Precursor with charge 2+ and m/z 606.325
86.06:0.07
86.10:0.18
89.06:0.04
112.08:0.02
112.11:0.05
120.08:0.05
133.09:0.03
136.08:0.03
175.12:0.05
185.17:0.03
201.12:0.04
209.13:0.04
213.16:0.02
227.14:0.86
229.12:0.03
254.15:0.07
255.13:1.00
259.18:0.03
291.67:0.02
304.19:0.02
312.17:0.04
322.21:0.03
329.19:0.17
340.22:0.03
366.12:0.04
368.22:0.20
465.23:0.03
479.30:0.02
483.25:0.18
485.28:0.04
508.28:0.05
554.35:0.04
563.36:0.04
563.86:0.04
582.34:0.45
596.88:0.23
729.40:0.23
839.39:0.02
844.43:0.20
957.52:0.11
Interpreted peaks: b2 = 255.13 | a2 = 227.14 | y6 = 582.34 | y7 = 729.40 | y8 = 844.43 | b3 = 368.22 | b4 = 483.25 | imm L/I = 86.10 | y3 = 329.19 | y9 = 957.52 | PGV internal = 254.15 | y1 = 175.12 | imm F = 120.08 | LD-28 internal = 201.12 | y3-17 = 312.17 | y5 = 485.28 | LD internal = 229.12 | a3 = 340.22 | b4-18 = 465.23 | y6(2+) = 291.67
Peptide candidates:
#1 (+26)-DLLDFPGVPGR: 85%
Calculated monoisotopic mass: 1210.6346 Da | Bonds covered: 7 of 10 | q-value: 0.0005 | Protein match: UDP-N-acetylmuramoyl-L-alanyl-D-glutamate--2,6-diaminopimelate ligase (murE, Q55469) | Location: 339-349 | Neutral mass: 1210.635 Da | Residues whose order the peaks leave open: D1-L2, G7-V8, P9-G10

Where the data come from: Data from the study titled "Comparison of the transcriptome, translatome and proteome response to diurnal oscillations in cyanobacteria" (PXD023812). Taxon: Synechocystis sp. PCC 6803 substr. GT-I. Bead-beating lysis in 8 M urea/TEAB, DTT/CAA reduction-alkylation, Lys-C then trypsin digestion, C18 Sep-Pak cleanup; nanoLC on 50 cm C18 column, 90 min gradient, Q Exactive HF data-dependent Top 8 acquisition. The sample: strain: PCC 6803 substrain GT-I; material: cells; medium: BG-11; setting: turbidostat photobioreactor, artificial day-night light regime, 7% CO2. Cleaved with trypsin. The measurements used Q Exactive HF as the mass spectrometer and HCD for fragmentation.